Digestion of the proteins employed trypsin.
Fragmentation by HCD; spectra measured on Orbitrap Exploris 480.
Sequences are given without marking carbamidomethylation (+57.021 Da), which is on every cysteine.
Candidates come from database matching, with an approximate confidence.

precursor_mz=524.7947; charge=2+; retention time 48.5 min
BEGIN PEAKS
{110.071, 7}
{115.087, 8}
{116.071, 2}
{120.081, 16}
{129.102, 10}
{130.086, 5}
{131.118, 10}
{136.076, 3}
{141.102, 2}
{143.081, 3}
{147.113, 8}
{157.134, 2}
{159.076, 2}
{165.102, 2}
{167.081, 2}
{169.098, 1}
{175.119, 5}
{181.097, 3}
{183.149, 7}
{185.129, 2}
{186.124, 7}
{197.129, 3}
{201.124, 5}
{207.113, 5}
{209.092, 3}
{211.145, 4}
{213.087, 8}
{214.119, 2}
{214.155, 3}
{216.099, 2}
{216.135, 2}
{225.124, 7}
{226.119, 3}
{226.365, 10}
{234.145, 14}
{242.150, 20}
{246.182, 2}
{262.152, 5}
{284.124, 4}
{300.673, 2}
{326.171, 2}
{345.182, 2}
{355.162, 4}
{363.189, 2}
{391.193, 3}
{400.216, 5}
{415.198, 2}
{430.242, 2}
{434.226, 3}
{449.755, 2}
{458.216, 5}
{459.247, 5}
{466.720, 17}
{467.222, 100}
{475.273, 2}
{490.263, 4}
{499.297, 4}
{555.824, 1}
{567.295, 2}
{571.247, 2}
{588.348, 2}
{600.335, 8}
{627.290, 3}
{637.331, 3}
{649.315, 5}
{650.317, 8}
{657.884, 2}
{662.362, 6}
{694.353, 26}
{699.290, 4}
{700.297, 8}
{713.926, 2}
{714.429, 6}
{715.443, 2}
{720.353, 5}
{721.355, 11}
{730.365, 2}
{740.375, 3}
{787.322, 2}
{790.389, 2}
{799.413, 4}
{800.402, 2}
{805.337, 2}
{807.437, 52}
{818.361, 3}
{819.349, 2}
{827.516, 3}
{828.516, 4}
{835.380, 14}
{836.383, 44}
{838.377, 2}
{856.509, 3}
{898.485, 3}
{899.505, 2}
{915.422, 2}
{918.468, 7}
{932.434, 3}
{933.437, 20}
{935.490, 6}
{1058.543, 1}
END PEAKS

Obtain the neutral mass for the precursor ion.
With 1.00728 as the proton mass, (m/z − 1.00728) × 2 = 1047.575 Da.

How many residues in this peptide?
The peptide is 9 residues long.

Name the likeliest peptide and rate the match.
IQLGFVESR
Confidence: 99%

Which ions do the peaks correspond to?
[(120.081, "imm. F"), (175.119, "y1"), (214.155, "a2"), (225.124, "b2-NH3"), (242.150, "b2"), (262.152, "y2"), (391.193, "y3"), (459.247, "y8-H2O^2"), (490.263, "y4"), (637.331, "y5"), (694.353, "y6"), (807.437, "y7"), (918.468, "y8-NH3"), (935.490, "y8")]

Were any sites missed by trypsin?
Zero.

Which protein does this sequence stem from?
Rhophilin-2 (RHPN2, Q8IUC4), residues 176 to 184.

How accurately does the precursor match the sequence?
Theoretical m/z = 524.7929, thus error = +3.4 ppm.